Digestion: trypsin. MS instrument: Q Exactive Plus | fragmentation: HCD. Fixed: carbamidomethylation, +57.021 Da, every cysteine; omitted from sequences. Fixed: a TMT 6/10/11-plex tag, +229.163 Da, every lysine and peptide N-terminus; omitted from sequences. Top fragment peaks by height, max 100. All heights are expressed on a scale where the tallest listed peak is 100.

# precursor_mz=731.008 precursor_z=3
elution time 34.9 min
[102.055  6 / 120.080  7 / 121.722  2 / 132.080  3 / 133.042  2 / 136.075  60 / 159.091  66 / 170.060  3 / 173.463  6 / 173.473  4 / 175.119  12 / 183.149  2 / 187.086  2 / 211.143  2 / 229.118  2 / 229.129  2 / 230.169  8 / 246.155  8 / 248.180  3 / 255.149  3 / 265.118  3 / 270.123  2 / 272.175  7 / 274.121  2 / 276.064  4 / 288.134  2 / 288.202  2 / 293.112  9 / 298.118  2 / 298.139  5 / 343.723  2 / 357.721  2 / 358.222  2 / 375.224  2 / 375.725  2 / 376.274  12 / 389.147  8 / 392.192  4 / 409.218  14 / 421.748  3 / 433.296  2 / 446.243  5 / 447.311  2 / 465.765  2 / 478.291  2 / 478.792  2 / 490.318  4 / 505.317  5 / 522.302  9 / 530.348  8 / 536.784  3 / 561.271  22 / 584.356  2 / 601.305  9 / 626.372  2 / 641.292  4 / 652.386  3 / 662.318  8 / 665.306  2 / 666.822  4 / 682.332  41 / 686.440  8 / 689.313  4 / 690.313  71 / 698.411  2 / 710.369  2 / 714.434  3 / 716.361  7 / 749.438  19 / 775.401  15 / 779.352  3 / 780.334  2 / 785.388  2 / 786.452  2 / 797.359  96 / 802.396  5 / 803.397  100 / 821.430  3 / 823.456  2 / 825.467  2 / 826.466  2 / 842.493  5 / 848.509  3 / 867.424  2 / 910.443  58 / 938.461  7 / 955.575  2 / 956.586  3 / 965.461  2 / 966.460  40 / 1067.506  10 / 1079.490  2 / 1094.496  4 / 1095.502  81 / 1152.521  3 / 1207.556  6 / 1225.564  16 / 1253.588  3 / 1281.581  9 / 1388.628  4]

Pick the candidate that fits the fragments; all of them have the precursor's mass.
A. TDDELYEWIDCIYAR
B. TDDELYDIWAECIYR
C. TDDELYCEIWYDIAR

Candidate A: TDDELYEWIDCIYAR.

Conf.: 99%
Labelled peaks:
803.397 b5
797.359 y6
1095.502 b7
690.313 b4
159.091 Imm-W
136.075 Imm-Y
910.443 y7
682.332 y5
966.460 b6
561.271 b3
1225.564 y9
775.401 a5
409.218 y3
175.119 y1
1067.506 a7
1281.581 b8
522.302 y4
293.112 internal-YE
389.147 internal-IDC
246.155 y2
230.169 cleaved tag
662.318 a4
938.461 a6
1207.556 y9-H2O
102.055 Imm-E
446.243 b2
392.192 y3-NH3
276.064 internal-DC
1388.628 y10
265.118 internal-YE-CO
1253.588 a8
779.352 y6-H2O
785.388 b5-H2O
1079.490 y8-NH3
274.121 internal-CI
229.118 internal-ID
780.334 y6-NH3
665.306 y5-NH3
133.042 Imm-C(cam)
229.129 y2-NH3